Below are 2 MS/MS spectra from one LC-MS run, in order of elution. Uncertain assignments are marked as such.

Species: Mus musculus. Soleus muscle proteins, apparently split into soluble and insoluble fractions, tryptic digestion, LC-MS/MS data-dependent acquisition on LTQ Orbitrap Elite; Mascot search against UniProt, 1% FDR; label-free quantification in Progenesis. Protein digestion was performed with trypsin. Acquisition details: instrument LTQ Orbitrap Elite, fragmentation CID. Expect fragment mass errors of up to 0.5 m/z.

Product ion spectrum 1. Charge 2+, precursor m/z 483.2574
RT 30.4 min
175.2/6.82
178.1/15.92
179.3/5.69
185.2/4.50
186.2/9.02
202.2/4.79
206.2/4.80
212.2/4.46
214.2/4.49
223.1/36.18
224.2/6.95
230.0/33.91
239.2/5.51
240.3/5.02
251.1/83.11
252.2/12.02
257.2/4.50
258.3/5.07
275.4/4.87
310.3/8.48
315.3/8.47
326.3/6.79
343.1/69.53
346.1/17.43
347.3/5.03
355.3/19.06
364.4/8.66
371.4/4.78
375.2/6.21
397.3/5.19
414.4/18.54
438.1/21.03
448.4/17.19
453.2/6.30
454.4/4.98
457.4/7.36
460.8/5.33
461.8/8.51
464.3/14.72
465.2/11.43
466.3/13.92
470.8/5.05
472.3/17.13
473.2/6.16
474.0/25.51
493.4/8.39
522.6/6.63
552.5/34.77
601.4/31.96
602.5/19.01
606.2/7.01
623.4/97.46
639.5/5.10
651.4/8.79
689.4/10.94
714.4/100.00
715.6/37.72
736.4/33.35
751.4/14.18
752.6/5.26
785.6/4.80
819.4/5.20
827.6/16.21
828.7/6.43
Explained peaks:
310.3	y2 +YK
552.5	y4 +AK[+43.0058]
623.4	y5 +A
736.4	y6 +I
230.0	b2 +ND
343.1	b3 +I
414.4	b4 +A
819.4	b7 +AK[+43.0058]Y
464.3	y3-NH3
606.2	y5-NH3
212.2	b2-H2O
326.3	b3-NH3
397.3	b4-NH3
639.5	b6-NH3
202.2	a2
315.3	a3
ID: NDIAAK[+43.0058]YK (prob. 90%)
Modifications: carbamylation on K6
Explained intensity: 34%
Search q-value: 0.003

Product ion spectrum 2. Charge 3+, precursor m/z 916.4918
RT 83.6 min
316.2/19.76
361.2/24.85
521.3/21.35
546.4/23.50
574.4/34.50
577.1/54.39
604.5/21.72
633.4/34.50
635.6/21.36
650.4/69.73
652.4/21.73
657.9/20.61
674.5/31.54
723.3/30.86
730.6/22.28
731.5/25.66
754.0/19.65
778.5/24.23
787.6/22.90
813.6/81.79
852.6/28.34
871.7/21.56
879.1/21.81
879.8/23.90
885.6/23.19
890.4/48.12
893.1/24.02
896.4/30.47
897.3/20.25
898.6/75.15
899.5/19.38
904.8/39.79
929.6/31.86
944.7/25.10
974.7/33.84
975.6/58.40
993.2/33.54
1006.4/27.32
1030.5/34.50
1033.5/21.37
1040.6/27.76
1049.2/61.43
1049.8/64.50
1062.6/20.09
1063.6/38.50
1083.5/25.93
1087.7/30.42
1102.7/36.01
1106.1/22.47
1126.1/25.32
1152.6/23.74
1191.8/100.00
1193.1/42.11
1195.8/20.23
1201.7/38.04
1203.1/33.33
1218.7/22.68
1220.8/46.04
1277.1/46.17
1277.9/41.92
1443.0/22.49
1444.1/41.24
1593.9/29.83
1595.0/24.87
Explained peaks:
361.2	y3 +SVR
546.4	y5 +AN
674.5	y6 +K
731.5	y7 +G
974.7	y9 +EN
1087.7	y10 +I
1201.7	y11 +N
657.9	y12(2+) +I
1443.0	y14 +GA
778.5	y15(2+) +I
1006.4	y19(2+)
1049.8	y20(2+) +S
1106.1	y21(2+) +I
1220.8	y23(2+) +DN
1277.1	y24(2+) +L
650.4	b6
852.6	b8 +SN[+0.9840]
1040.6	y20-H2O(2+)
1062.6	b10-NH3
ID: GHLDNISN[+0.9840]NLLIGAINIENGKANSVR (prob. 45%) / GHLDNISNNLLIGAINIENGKANSVR isolated at M+1 (prob. 25%) / GHLDNISNN[+0.9840]LLIGAINIENGKANSVR (prob. 15%)
Protein's organism: Mus musculus